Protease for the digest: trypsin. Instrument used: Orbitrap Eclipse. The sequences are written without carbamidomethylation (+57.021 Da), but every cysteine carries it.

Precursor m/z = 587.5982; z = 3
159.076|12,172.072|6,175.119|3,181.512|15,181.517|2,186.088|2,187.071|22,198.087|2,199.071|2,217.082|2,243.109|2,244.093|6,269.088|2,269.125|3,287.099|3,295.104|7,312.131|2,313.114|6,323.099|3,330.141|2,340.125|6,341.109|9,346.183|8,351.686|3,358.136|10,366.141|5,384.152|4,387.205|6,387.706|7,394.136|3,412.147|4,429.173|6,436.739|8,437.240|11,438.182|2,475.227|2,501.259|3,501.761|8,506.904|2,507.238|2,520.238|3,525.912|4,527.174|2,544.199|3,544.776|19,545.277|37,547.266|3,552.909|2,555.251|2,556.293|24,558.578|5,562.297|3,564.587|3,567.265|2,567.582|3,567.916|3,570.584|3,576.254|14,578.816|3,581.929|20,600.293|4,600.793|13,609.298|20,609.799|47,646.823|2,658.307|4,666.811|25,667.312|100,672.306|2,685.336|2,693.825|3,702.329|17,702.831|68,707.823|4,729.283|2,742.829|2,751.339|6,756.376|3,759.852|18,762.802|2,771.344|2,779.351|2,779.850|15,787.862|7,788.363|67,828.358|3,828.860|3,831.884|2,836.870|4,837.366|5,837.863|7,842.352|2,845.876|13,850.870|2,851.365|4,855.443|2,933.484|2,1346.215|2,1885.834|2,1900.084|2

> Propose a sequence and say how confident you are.
ADGNADESEVARAEGGGR 99%

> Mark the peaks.
159.076 (a2); 172.072 (internal-GGG); 175.119 (y1); 187.071 (b2); 243.109 (internal-GNA); 244.093 (b3); 287.099 (internal-DGN); 330.141 (a4); 340.125 (b4-H2O); 341.109 (b4-NH3); 346.183 (y4); 351.686 (y7++); 358.136 (b4); 387.205 (y8++); 412.147 (b5-NH3); 429.173 (b5); 436.739 (y9++); 475.227 (y5); 501.259 (y10++); 527.174 (b6-NH3); 544.199 (b6); 544.776 (y11++); 600.293 (y12-H2O++); 609.298 (y12++); 666.811 (y13++); 685.336 (y7-NH3); 702.329 (y14++); 756.376 (y8-NH3); 779.351 (y16-NH3++); 787.862 (y16++); 836.870 (y17-NH3++); 837.366 (y17-NH3++ isotope); 837.863 (y17-NH3++ 2nd isotope); 855.443 (y9-NH3)

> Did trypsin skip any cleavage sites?
Missed cleavages: 1; C-terminal to R12.

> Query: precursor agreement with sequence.
By calculation the m/z is 587.5980, which means an error of +0.4 ppm.

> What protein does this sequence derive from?
Dynein regulatory complex subunit 7 (CHLRE_14g612700v5, A0A2K3CXC4), residues 1015 to 1032.

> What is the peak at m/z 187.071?
mz=187.071; ion=b2; description=the first 2 residues (AD), charge 1+